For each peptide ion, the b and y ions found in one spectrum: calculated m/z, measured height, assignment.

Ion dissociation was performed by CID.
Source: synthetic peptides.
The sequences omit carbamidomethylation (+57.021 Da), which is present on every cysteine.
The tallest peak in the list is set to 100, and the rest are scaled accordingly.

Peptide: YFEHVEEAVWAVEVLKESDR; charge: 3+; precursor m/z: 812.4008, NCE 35
289.1239	1	b4(2+)
290.1459	2	y2
311.1390	6	b2
374.2034	9	y6(2+)
377.1779	11	y3
403.1794	6	b6(2+)
423.7376	12	y7(2+)
440.1816	13	b3
488.2589	11	y8(2+)
503.2193	11	b8(2+)
506.2205	31	y4
537.7931	16	y9(2+)
573.3117	18	y10(2+)
577.2405	24	b4
634.3155	51	y5
666.3513	68	y11(2+)
676.3090	35	b5
681.3117	45	b11(2+)
730.8459	31	b12(2+)
747.3995	71	y6
751.4041	38	y13(2+)
795.3672	78	b13(2+)
805.3515	14	b6
815.9254	4	y14(2+)
844.9014	9	b14(2+)
846.4680	16	y7
880.4467	100	y15(2+)
901.4434	18	b15(2+)
929.9809	86	y16(2+)
934.3941	27	b7
965.4909	11	b16(2+)
975.5106	34	y8
998.5104	76	y17(2+)
1005.4312	24	b8
1030.0122	10	b17(2+)
1073.5282	13	b18(2+)
1074.5790	27	y9
1104.4996	38	b9
1131.0416	34	b19(2+)
1136.5659	21	y19(2+)
1145.6161	23	y10
1290.5790	10	b10
1331.6954	16	y11
1361.6161	9	b11
1460.6844	2	b12
1589.7271	3	b13
1688.7955	2	b14
1759.8861	1	y15

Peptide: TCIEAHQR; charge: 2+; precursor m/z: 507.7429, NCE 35
175.1190	15	y1
256.1404	2	y4(2+)
262.0856	50	b2
303.1775	33	y2
375.1697	14	b3
377.2037	16	y6(2+)
420.6871	7	b7(2+)
440.2365	22	y3
457.2191	8	y7(2+)
504.2122	1	b4
511.2736	1	y4
575.2494	8	b5
640.3162	100	y5
712.3083	20	b6
753.4002	69	y6
840.3669	19	b7

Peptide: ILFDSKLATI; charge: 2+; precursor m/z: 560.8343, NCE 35
227.1754	30	b2
233.1496	7	y2
304.1867	1	y3
374.2160	5	y7(2+)
374.2438	5	b3
409.2445	1	b7(2+)
417.2708	2	y4
444.7631	1	b8(2+)
447.7502	10	y8(2+)
489.2708	5	b4
495.2870	9	b9(2+)
504.2922	7	y9(2+)
545.3657	3	y5
576.3028	3	b5
632.3978	10	y6
704.3978	3	b6
747.4247	19	y7
817.4818	3	b7
888.5189	13	b8
894.4931	100	y8
989.5666	8	b9
1007.5771	4	y9

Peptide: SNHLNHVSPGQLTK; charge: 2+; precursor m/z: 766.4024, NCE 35
248.1605	8	y2
339.1411	12	b3
361.2445	7	y3
365.7083	2	y7(2+)
445.2174	1	b8(2+)
452.2252	14	b4
483.7720	2	y9(2+)
489.3031	2	y4
522.2545	2	b10(2+)
540.7935	5	y10(2+)
546.3246	8	y5
566.2681	31	b5
586.2838	10	b11(2+)
597.3355	2	y11(2+)
643.3774	100	y6
665.8649	62	y12(2+)
693.3497	20	b13(2+)
703.3270	25	b6
722.8864	5	y13(2+)
730.4094	97	y7
802.3954	59	b7
829.4778	29	y8
889.4275	47	b8
966.5367	26	y9
986.4802	1	b9
1043.5017	3	b10
1080.5796	49	y10
1171.5603	12	b11
1193.6637	22	y11
1284.6444	14	b12
1330.7227	1	y12
1385.6920	2	b13

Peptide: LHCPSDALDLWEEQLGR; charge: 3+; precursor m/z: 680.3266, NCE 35
206.0941	1	b3(2+)
232.1404	18	y2
237.1452	1	y4(2+)
251.1503	2	b2
298.1365	1	b5(2+)
301.6665	1	y5(2+)
345.2245	16	y3
355.6500	1	b6(2+)
366.1878	1	y6(2+)
391.1685	2	b7(2+)
411.1809	1	b3
447.7105	5	b8(2+)
459.2274	21	y7(2+)
473.2831	18	y4
505.2240	17	b9(2+)
508.2337	1	b4
515.7695	6	y8(2+)
561.7661	27	b10(2+)
573.2829	4	y9(2+)
595.2657	1	b5
602.3256	38	y5
629.8250	2	y10(2+)
654.8057	61	b11(2+)
665.3435	2	y11(2+)
710.2927	9	b6
719.3270	50	b12(2+)
722.8570	1	y12(2+)
731.3682	57	y6
781.3298	6	b7
783.8483	29	b13(2+)
814.8994	2	y14(2+)
847.8776	50	b14(2+)
894.4138	8	b8
894.9147	8	y15(2+)
904.4196	100	b15(2+)
917.4476	43	y7
932.9304	29	b16(2+)
963.4442	1	y16(2+)
1009.4407	18	b9
1030.5316	4	y8
1122.5248	18	b10
1145.5586	5	y9
1258.6426	1	y10
1308.6041	2	b11
1437.6467	1	b12
1444.7067	1	y12
1566.6893	1	b13

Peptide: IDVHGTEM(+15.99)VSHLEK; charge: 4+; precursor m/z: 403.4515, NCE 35
147.1128	4	y1
176.1043	1	y4(3+)
195.1234	1	y3(2+)
205.1150	1	y5(3+)
229.1183	14	b2
233.1264	6	b4(2+)
238.1378	1	y6(3+)
261.6372	1	b5(2+)
263.6528	1	y4(2+)
276.1554	2	y2
287.1496	1	y7(3+)
307.1689	3	y5(2+)
312.1610	1	b6(2+)
328.1867	1	b3
330.1638	1	y8(3+)
356.7030	4	y6(2+)
363.8463	1	y9(3+)
376.6823	10	b7(2+)
389.2395	7	y3
408.1889	1	b11(3+)
430.2207	8	y7(2+)
450.2000	9	b8(2+)
465.2456	6	b4
494.7420	100	y8(2+)
499.7342	5	b9(2+)
522.2671	1	b5
526.2984	7	y4
543.2502	1	b10(2+)
545.2659	4	y9(2+)
573.7766	23	y10(2+)
611.7797	5	b11(2+)
613.3304	10	y5
623.3148	1	b6
642.3061	20	y11(2+)
668.3217	2	b12(2+)
691.8403	1	y12(2+)
712.3988	3	y6
732.8430	1	b13(2+)
752.3574	1	b7
859.4342	1	y7
899.3928	1	b8
988.4768	1	y8
998.4612	1	b9
1222.5521	1	b11

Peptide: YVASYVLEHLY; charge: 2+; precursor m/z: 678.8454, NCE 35
263.1390	26	b2
295.1652	8	y2
334.1761	8	b3
337.6790	1	y5(2+)
387.2133	1	y6(2+)
421.2082	7	b4
432.2242	26	y3
512.2609	1	y8(2+)
531.7664	51	b9(2+)
547.7795	4	y9(2+)
561.2667	20	y4
584.2715	10	b5
588.3084	7	b10(2+)
597.3137	1	y10(2+)
674.3508	1	y5
683.3399	3	b6
773.4192	39	y6
796.4240	10	b7
925.4666	9	b8
936.4825	23	y7
1023.5146	29	y8
1062.5255	36	b9
1094.5516	100	y9
1175.6095	29	b10
1193.6201	2	y10

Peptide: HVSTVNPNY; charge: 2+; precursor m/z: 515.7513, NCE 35
182.0812	5	y1
213.1108	2	b4(2+)
237.1346	1	b2
262.6450	1	b5(2+)
296.1241	2	y2
324.1666	1	b3
368.1928	1	b7(2+)
393.1768	56	y3
425.2143	26	b4
507.2198	100	y4
524.2827	9	b5
606.2882	1	y5
638.3256	72	b6
707.3359	1	y6
735.3784	2	b7
794.3679	1	y7
849.4213	14	b8

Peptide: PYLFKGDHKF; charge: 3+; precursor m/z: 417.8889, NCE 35
166.0863	42	y1
216.1237	4	y3(2+)
261.1234	42	b2
273.6372	2	y4(2+)
294.1812	15	y2
302.1479	23	y5(2+)
325.1891	6	b5(2+)
353.6998	4	b6(2+)
366.1954	4	y6(2+)
374.2074	31	b3
411.2133	25	b7(2+)
431.2401	46	y3
439.7296	13	y7(2+)
479.7427	12	b8(2+)
496.2716	81	y8(2+)
521.2758	19	b4
543.7902	65	b9(2+)
546.2671	5	y4
577.8033	100	y9(2+)
603.2885	17	y5
649.3708	7	b5
706.3923	1	b6
731.3835	4	y6
821.4192	5	b7
878.4519	2	y7
958.4781	3	b8

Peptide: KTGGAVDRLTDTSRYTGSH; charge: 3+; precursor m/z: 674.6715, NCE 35
201.0926	1	y4(2+)
208.1186	1	b5(2+)
230.1499	1	b2
243.1088	1	y2
287.1714	1	b3
300.1302	1	y3
315.1663	1	b7(2+)
344.1928	1	b4
393.2169	1	b8(2+)
401.1779	1	y4
404.1908	1	y7(2+)
415.2299	2	b5
454.7147	16	y8(2+)
500.2827	1	b10(2+)
512.2281	2	y9(2+)
514.2984	1	b6
557.7962	14	b11(2+)
564.2413	2	y5
629.3253	47	b7
651.8361	6	b13(2+)
697.3445	9	y12(2+)
720.3423	1	y6
754.8580	3	y13(2+)
785.4265	1	b8
804.3923	5	y14(2+)
807.3744	1	y7
811.4183	1	b15(2+)
839.9108	2	y15(2+)
861.9421	2	b16(2+)
868.4215	5	y16(2+)
890.4528	5	b17(2+)
896.9323	53	y17(2+)
908.4221	14	y8
933.9689	7	b18(2+)
947.4561	100	y18(2+)
999.5582	1	b10
1023.4490	1	y9
1114.5851	6	b11
1124.4967	1	y10
1237.5808	1	y11
1393.6819	1	y12
1678.8143	1	y15
1722.8770	1	b16

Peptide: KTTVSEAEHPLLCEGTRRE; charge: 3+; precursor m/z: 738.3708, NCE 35
230.1499	1	b2
259.1526	2	b5(2+)
281.1588	1	y4(2+)
304.1616	1	y2
309.6695	1	y5(2+)
331.1976	1	b3
359.1925	2	b7(2+)
374.1908	1	y6(2+)
423.7138	1	b8(2+)
430.2660	2	b4
454.2061	1	y7(2+)
460.2627	1	y3
492.2433	1	b9(2+)
510.7482	1	y8(2+)
517.2980	2	b5
540.7697	1	b10(2+)
561.3104	1	y4
567.2902	1	y9(2+)
597.3117	1	b11(2+)
615.8166	7	y10(2+)
618.3318	5	y5
646.3406	2	b6
653.8537	3	b12(2+)
684.3461	23	y11(2+)
747.3744	1	y6
748.8674	6	y12(2+)
784.3859	30	y13(2+)
798.3903	1	b14(2+)
846.4203	5	b8
848.9072	20	y14(2+)
877.4249	2	b16(2+)
892.4232	87	y15(2+)
907.4050	1	y7
941.9575	29	y16(2+)
955.4755	2	b17(2+)
983.4792	17	b9
992.4813	99	y17(2+)
1043.0051	100	y18(2+)
1080.5320	1	b10
1133.5731	1	y9
1230.6260	1	y10
1306.7002	1	b12
1367.6848	1	y11
1595.7734	1	b14
1652.7948	1	b15